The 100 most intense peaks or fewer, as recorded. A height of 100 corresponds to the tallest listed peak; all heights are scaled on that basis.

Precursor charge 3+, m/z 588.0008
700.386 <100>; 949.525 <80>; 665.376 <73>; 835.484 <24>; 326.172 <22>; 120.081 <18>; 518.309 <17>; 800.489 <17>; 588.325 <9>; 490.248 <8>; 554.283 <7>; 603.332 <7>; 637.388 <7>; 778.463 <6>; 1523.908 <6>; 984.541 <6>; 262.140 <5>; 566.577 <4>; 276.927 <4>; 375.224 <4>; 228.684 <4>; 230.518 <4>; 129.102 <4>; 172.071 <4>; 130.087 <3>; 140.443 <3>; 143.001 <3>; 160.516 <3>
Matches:
  RYVVFLGNLPLDIDK (confidence 99%)
Calculated monoisotopic mass: 1760.9825 Da
Error: -1.1 ppm
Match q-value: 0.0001
Observed mass: 1760.981 Da
Assignments:
120.08: Imm-F
129.10: y_1-H2O
130.09: y_1-NH3
172.07: GN internal
262.14: y_2
326.17: PLD internal
375.22: y_3
490.25: y_4
518.31: b_4
554.28: PLDID internal
603.33: y_5
665.38: b_5
700.39: y_6
778.46: b_6
835.48: b_7
949.53: b_8
984.54: y_9

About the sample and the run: Species listed for the study: Spodoptera frugiperda and Trichoplusia ni. The sample: strain: High Five; material: cells; extract: tryptic peptides, high pH reversed-phase prefractionated; method: MaxQuant Andromeda peak list, HCD FTMS. Protein cleavage by trypsin. Processing: isotope clusters collapsed and converted to charge 1; other peaks left as measured.